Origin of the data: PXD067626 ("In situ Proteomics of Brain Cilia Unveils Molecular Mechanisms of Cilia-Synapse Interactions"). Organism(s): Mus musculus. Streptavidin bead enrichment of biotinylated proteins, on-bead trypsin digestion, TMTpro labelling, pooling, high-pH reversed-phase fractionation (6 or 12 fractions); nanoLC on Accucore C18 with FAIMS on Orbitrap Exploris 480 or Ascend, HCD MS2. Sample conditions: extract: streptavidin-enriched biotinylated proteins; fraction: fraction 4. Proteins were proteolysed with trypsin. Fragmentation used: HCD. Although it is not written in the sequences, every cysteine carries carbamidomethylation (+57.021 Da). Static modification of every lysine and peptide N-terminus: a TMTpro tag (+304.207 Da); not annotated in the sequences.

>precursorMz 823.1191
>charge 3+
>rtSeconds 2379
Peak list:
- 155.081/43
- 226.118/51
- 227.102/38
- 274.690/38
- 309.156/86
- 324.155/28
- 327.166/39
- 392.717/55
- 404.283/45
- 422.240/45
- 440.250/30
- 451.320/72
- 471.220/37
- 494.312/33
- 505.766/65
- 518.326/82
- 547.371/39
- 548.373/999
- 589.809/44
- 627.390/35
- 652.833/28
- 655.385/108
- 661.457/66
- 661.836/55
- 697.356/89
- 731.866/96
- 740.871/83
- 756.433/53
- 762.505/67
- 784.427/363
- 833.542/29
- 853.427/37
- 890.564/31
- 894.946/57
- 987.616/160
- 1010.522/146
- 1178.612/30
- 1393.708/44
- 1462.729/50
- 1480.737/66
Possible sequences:
- VNHEPEPASGASPGATIPK: secure, 99%
Modifications: only the fixed ones | Molecular formula: C96[13C]14H177N25[15N]4O34 | Precursor error: -0.4 ppm | Intensity explained: 95% | Backbone bonds with an ion: 15 of 18 | Protein: Myc box-dependent-interacting protein 1 (Bin1, O08539) | Measured neutral mass: 2466.335 Da | Order not shown by the fragments: P5-E6, P7-A8, S9-G10
Identified fragments: [(155.08, "internal PG"), (226.12, "internal PGA"), (227.10, "internal EP"), (274.69, "y2++"), (324.16, "internal PEP"), (327.17, "internal PGAT"), (392.72, "b4++"), (404.28, "b1"), (440.25, "internal PGATI"), (451.32, "y1"), (471.22, "internal PASGAS"), (494.31, "y7++"), (505.77, "b6++"), (518.33, "b2"), (548.37, "y2"), (589.81, "b8++"), (627.39, "a3"), (652.83, "b10-H2O++"), (655.39, "b3"), (661.46, "y3"), (661.84, "b10++"), (697.36, "b11++"), (731.87, "b12-H2O++"), (740.87, "b12++"), (756.43, "a4"), (762.51, "y4"), (784.43, "b4"), (833.54, "y5"), (853.43, "b15++"), (890.56, "y6"), (894.95, "b16-H2O++"), (987.62, "y7"), (1010.52, "b6"), (1178.61, "b8"), (1393.71, "b11"), (1462.73, "b12-H2O"), (1480.74, "b12")]